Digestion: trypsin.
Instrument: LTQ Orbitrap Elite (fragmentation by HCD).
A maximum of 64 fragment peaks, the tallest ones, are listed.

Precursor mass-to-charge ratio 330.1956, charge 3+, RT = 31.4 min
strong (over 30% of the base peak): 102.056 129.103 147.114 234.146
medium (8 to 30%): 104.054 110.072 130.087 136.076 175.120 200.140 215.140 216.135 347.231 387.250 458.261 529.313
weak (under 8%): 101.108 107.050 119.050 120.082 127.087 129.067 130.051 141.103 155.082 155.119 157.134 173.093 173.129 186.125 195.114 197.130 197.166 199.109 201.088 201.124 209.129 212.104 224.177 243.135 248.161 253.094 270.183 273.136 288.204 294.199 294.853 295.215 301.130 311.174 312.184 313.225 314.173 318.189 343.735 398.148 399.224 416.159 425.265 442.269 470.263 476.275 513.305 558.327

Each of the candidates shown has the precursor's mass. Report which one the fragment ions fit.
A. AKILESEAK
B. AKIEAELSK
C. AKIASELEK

B: AKIEAELSK.

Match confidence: near certain
Explained peaks: 147.11 = y1 +K, 234.15 = y2 +S, 347.23 = y3 +L, 476.28 = y4 +E, 200.14 = b2 +AK, 313.23 = b3 +I, 442.27 = b4 +E, 513.31 = b5 +A, 129.10 = y1-H2O, 130.09 = y1-NH3, 216.14 = y2-H2O, 458.26 = y4-H2O, 295.22 = b3-H2O, 314.17 = internal IEA, 101.11 = immonium K, 102.06 = immonium E